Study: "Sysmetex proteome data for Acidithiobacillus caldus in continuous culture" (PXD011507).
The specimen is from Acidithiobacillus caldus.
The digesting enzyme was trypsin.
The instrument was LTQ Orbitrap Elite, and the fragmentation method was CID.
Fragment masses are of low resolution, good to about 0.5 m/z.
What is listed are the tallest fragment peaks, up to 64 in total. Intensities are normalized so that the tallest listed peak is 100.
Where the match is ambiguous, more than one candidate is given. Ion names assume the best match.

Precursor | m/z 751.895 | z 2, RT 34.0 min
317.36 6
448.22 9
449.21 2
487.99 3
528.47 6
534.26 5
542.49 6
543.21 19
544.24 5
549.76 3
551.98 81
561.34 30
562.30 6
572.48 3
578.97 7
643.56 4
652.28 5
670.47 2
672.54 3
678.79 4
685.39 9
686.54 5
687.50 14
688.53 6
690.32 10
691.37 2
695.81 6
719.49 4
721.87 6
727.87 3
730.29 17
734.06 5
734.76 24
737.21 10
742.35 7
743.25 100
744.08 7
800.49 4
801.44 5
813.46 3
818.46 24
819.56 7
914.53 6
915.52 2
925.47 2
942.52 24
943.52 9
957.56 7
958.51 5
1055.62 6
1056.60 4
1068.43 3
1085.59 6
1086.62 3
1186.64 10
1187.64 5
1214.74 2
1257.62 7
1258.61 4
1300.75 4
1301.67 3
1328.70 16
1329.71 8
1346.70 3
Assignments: 317.36: y3, 448.22: y4, 561.34: y5, 690.32: y6, 818.46: y7, 551.98: y9²⁺, 685.39: b6, 813.46: b7, 942.52: b8, 1055.62: b9, 1186.64: b10, 1257.62: b11, 1328.70: b12, 800.49: y7-H2O, 801.44: y7-NH3, 957.56: y8-NH3, 1085.59: y9-NH3, 925.47: b8-NH3, 914.53: a8, 743.25: precursor-H2O²⁺, 449.21: y4 iso1, 562.30: y5 iso1, 686.54: b6 iso1, 691.37: y6 iso1, 819.56: y7 iso1, 943.52: b8 iso1, 958.51: y8-NH3 iso1, 1056.60: b9 iso1, 1086.62: y9-NH3 iso1, 1187.64: b10 iso1, 1258.61: b11 iso1, 1329.71: b12 iso1
Plausible peptides:
- LSAEQRQELMAAR (prob. 99%)
Molecular formula: C61H107N21O21S | Theoretical neutral mass: 1501.7671 Da | Explained intensity: 68% | Bond coverage: 8 of 12 | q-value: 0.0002 | Source protein: Uncharacterized protein (BAE27_11745, A0A1E7YKJ9) | Location: 179-191 | Taxon: Acidithiobacillus caldus | Order not fixed by the main ion series: L1-E4, Q5-R6